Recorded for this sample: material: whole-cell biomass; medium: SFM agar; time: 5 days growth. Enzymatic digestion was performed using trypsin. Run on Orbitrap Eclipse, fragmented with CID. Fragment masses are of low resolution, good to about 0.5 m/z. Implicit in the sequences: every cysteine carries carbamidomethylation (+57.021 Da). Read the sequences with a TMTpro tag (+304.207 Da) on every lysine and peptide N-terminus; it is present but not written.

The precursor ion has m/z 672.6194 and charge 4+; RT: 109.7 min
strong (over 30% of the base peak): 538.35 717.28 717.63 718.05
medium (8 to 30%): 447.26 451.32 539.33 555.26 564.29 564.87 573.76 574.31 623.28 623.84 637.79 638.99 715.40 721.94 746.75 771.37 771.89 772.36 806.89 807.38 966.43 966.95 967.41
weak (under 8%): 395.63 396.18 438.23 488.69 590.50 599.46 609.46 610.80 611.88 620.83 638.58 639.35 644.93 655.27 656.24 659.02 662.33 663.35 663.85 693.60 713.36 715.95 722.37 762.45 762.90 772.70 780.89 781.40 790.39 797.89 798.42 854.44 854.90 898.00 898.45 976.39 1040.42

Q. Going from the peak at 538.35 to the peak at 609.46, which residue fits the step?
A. Measured gap 71.11 versus residue mass 71.04: a match to alanine (A).

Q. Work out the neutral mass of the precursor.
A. 2686.448 Da, the result of (m/z minus 1.00728) times 4.

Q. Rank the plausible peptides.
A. DVAAEADVAVTTLFSHFASK
Reliability: 99%
Close rivals: none

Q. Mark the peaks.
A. 447.26 -> y5(2+), 451.32 -> y1, 538.35 -> y2, 539.33 -> y2 M+1, 564.29 -> y7(2+), 609.46 -> y3, 623.28 -> b10(2+), 715.40 -> b12-H2O(2+), 721.94 -> y10(2+), 771.37 -> y11(2+), 772.36 -> b5-H2O or b13-H2O(2+), 790.39 -> b5, 806.89 -> y12(2+), 966.95 -> b16(2+), 976.39 -> b7